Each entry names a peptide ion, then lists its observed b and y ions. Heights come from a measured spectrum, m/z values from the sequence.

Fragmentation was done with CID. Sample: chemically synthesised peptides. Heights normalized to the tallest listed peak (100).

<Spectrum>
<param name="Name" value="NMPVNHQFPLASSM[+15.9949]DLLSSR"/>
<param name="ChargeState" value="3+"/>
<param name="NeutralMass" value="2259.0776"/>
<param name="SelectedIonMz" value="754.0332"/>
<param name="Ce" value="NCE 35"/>
<productMz>246.091 262.151 343.143 349.183 419.210 442.212 462.267 484.724 506.242 533.250 541.761 575.351 589.792 598.303 625.311 646.829 668.827 690.378 693.314 712.343 720.364 785.861 821.372 837.413 843.374 899.916 909.944 924.445 956.458 959.478 968.441 999.974 1008.004 1011.478 1043.490 1065.493 1073.525 1082.515 1178.578 1195.599 1249.615 1292.651</productMz>
<int>4 3 1 15 2 1 14 4 3 3 3 6 11 4 29 32 9 13 2 5 4 4 1 9 4 8 3 10 28 2 19 16 100 26 4 2 3 11 3 2 4 3</int>
<label>"b(2)" "y(2)" "b(3)" "y(3)" "y(7)²⁺" "b(4)" "y(4)" "b(8)²⁺" "y(9)²⁺" "b(9)²⁺" "y(10)²⁺" "y(5)" "b(10)²⁺" "y(11)²⁺" "b(11)²⁺" "y(12)²⁺" "b(12)²⁺" "y(6)" "b(6)" "b(13)²⁺" "y(13)²⁺" "b(14)²⁺" "b(7)" "y(7)" "b(15)²⁺" "b(16)²⁺" "y(16)²⁺" "y(8)" "b(17)²⁺" "y(17)²⁺" "b(8)" "b(18)²⁺" "y(18)²⁺" "y(9)" "b(19)²⁺" "b(9)" "y(19)²⁺" "y(10)" "b(10)" "y(11)" "b(11)" "y(12)"</label>
</Spectrum>

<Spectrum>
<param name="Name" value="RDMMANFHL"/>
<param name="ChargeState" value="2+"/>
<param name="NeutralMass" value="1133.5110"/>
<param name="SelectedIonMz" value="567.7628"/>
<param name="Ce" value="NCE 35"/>
<productMz>269.161 272.135 303.130 403.176 416.229 433.686 502.215 530.272 534.216 601.309 605.253 719.296 732.350 863.390 866.365 978.417 1003.424</productMz>
<int>20 3 1 1 4 5 96 4 4 2 5 27 2 3 100 2 2</int>
<label>"y(2)" "b(2)" "b(5)²⁺" "b(3)" "y(3)" "b(7)²⁺" "b(8)²⁺" "y(4)" "b(4)" "y(5)" "b(5)" "b(6)" "y(6)" "y(7)" "b(7)" "y(8)" "b(8)"</label>
</Spectrum>

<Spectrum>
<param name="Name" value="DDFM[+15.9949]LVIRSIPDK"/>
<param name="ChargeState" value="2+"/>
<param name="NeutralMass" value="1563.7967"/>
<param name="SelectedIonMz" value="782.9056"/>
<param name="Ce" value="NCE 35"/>
<productMz>262.140 359.193 378.130 472.277 525.165 559.309 594.344 638.249 667.879 715.410 725.392 737.317 828.494 850.401 927.562 1006.503 1040.646 1093.535 1206.619 1418.698</productMz>
<int>2 54 2 2 4 4 4 6 48 12 23 6 15 2 10 4 6 6 100 8</int>
<label>"y(2)" "y(3)" "b(3)" "y(4)" "b(4)" "y(5)" "y(10)²⁺" "b(5)" "y(11)²⁺" "y(6)" "y(12)²⁺" "b(6)" "y(7)" "b(7)" "y(8)" "b(8)" "y(9)" "b(9)" "b(10)" "b(12)"</label>
</Spectrum>